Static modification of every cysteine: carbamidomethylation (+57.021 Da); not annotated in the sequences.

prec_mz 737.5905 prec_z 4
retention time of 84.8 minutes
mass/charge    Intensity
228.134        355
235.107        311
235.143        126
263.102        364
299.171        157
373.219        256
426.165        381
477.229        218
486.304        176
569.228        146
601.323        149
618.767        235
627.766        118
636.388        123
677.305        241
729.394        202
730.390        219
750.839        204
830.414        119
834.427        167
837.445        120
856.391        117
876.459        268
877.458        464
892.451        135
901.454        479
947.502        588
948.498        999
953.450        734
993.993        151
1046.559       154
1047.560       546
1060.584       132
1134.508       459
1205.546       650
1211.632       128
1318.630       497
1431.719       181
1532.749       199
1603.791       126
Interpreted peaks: 856.391 -> y7+, 953.450 -> y8+, 477.229 -> y8++, 627.766 -> b11++, 677.305 -> b12++, 750.839 -> b13++, 569.228 -> b10-H2O++, 618.767 -> b11-H2O++
Matches:
1. HSHEGDYLESVVFIYSMPGYTCSIR, 60%
Precursor neutral mass: 2946.333 Da
Likely also present: DFYVAFQDLPTR, 2+, precursor 736.37. Ions: 263.102 -> b2+, 373.219 -> y3+, 426.165 -> b3+, 486.304 -> y4+, 876.459 -> y7+, 1046.559 -> y9+

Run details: Species sampled: Mus musculus. Experimental condition: strain: C57BL/6; material: jejunum enterocytes. Cleavage enzyme: trypsin. For these spectra the fragmentation method was HCD.